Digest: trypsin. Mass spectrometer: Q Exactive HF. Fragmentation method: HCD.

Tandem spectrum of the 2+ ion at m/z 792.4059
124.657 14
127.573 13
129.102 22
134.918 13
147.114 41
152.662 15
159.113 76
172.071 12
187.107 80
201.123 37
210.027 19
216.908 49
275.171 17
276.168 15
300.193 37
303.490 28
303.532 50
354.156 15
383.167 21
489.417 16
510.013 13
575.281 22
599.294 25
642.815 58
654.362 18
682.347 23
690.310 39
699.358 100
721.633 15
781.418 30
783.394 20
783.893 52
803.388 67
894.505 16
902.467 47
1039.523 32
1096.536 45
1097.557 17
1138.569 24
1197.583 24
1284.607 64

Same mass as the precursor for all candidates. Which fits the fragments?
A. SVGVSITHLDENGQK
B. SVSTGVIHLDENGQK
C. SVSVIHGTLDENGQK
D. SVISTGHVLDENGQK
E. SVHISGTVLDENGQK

D, sequence SVISTGHVLDENGQK. How many b and y ions match? 10 for A, 10 for B, 10 for C, 19 for D and 12 for E.

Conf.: 99%
Peak identities: 129.102 -> y1-H2O | 147.114 -> y1 | 159.113 -> a2 | 172.071 -> NG internal | 187.107 -> b2 | 201.123 -> IS internal | 275.171 -> y2 | 300.193 -> b3 | 383.167 -> STGH internal | 575.281 -> y5 | 599.294 -> y11^2 | 642.815 -> y12^2 | 682.347 -> b7 | 690.310 -> y6 | 699.358 -> y13^2 | 781.418 -> b8 | 783.394 -> parent-H2O^2 | 783.893 -> parent-NH3^2 | 803.388 -> y7 | 894.505 -> b9 | 902.467 -> y8 | 1039.523 -> y9 | 1096.536 -> y10 | 1138.569 -> b11 | 1197.583 -> y11 | 1284.607 -> y12